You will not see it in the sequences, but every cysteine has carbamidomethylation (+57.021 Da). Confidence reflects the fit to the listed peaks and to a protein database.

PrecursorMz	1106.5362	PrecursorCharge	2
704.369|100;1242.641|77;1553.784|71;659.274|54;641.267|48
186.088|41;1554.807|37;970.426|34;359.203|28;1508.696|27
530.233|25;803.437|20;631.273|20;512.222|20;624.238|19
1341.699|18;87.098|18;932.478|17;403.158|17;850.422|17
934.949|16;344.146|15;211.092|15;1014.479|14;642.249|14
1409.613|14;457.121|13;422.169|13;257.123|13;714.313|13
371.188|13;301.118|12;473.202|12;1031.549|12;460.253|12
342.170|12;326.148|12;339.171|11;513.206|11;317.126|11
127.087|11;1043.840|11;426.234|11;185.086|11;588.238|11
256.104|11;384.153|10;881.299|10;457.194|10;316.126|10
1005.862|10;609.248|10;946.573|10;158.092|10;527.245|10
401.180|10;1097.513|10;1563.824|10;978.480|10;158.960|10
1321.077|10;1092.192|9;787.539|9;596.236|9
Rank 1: NAASWEPDVPNVEVPFTPSR
Conf.: confident, 99%
Other contenders: none
Monoisotopic mass: 2211.0596 Da; Precursor mass error: -0.8 ppm; Explained intensity: 62%; Precursor neutral mass: 2211.058 Da
Fragment annotation: 158.092 a2+, 186.088 b2+, 257.123 b3+, 316.126 int(WE), 326.148 b4-H2O+, 342.170 y3-NH3+, 359.203 y3+, 403.158 int(SWE), 460.253 y4+, 512.222 b5-H2O+, 513.206 b5-NH3+, 530.233 b5+, 641.267 b6-H2O+, 642.249 b6-NH3+, 659.274 b6+, 704.369 y6+, 803.437 y7+, 932.478 y8+, 934.949 y16++, 970.426 b9+, 978.480 y17++, 1031.549 y9+, 1097.513 precursor-H2O++, 1242.641 y11+, 1341.699 y12+, 1409.613 b13+, 1508.696 b14+, 1553.784 y14+

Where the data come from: Sample: Haloferax mediterranei ATCC 33500. The sample: strain: R-4 (ATCC 33500); material: membrane fraction (detergent micelles); genotype: wild type; treatment: anaerobic with 50 mM nitrate (denitrifying); time: 6 days anaerobic incubation; medium: 20% salt water with 0.5% yeast extract; extract: Triton X-100 solubilised membrane proteins; method: reversed-phase peptide LC, positive ESI QTOF, Auto MS/MS. Proteolysis: trypsin. Frag. method: CID.